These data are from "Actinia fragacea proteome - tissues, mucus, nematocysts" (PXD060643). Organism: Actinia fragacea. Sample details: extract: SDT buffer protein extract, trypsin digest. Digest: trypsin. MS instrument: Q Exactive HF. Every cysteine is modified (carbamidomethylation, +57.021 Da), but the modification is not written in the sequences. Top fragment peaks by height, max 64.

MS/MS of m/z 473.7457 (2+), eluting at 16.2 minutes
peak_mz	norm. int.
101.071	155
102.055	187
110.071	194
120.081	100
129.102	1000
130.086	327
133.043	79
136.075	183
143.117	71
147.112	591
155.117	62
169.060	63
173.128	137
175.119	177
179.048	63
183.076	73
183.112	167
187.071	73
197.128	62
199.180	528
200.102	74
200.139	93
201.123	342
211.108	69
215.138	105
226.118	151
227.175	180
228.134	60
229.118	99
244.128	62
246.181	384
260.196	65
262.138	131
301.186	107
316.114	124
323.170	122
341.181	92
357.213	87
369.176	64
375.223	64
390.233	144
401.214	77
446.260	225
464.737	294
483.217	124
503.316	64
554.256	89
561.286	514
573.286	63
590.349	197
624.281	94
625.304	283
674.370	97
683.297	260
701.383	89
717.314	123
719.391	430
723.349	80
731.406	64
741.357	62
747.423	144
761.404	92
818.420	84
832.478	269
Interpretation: QGSLDAEVK [0.99]
Intensity explained: 45%
Bond coverage: 8 of 8
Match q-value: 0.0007
Protein: Myosin heavy chain, striated muscle-like isoform X1 (LOC116299520, A0A6P8IE54)
Location: 1588-1596
Peptide ends: one end was not made by the enzyme
Order not shown by the fragments: none
Ion assignments: 147.112 [y1 +K] | 246.181 [y2 +V] | 375.223 [y3 +E] | 446.260 [y4 +A] | 561.286 [y5 +D] | 674.370 [y6 +L] | 761.404 [y7 +S] | 818.420 [y8 +G] | 129.102 [y1-18] | 130.086 [y1-17] | 357.213 [y3-18] | 169.060 [b2-17] | 369.176 [b4-17] | 483.217 [b5-18] | 554.256 [b6-18] | 683.297 [b7-18] | 101.071 [a1] | 464.737 [prec-18(2+)] | 316.114 [int. DAE] | 102.055 [imm. E]